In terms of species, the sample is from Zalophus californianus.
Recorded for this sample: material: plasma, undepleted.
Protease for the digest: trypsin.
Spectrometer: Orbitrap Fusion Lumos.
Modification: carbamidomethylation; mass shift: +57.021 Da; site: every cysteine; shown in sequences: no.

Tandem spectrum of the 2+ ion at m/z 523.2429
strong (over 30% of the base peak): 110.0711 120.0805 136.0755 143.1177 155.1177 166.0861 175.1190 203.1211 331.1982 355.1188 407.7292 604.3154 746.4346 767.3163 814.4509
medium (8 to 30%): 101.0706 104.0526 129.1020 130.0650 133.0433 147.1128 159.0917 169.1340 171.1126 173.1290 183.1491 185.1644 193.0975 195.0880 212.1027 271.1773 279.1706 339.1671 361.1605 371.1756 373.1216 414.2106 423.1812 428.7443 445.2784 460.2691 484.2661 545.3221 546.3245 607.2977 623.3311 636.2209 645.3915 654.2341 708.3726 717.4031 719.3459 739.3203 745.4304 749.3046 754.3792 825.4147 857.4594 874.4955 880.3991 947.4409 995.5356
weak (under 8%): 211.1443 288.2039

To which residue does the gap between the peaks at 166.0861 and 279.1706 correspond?
That is a gap of 113.0845, so it matches leucine or isoleucine (L/I) (residue mass 113.0841).

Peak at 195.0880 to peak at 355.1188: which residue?
With a residue mass of 160.0306, cysteine (C) with carbamidomethylation matches the gap of 160.0308.

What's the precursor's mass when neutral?
Computed: 1044.471 Da. Method: (m/z − 1.00728) × 2.

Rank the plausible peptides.
GHCPDSLLF
Confidence: firm
Also possible: nothing close

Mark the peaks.
166.0861 y1 | 279.1706 y2 | 195.0880 b2 | 355.1188 b3 | 654.2341 b6 | 767.3163 b7 | 880.3991 b8 | 636.2209 b6-H2O | 749.3046 b7-H2O | 739.3203 a7 | 110.0711 immonium H | 120.0805 immonium F | 133.0433 immonium C(cam)

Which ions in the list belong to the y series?
y1 and y2.

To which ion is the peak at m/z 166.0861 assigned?
It is y1 at m/z 166.0861: the last residue (F), charge 1+.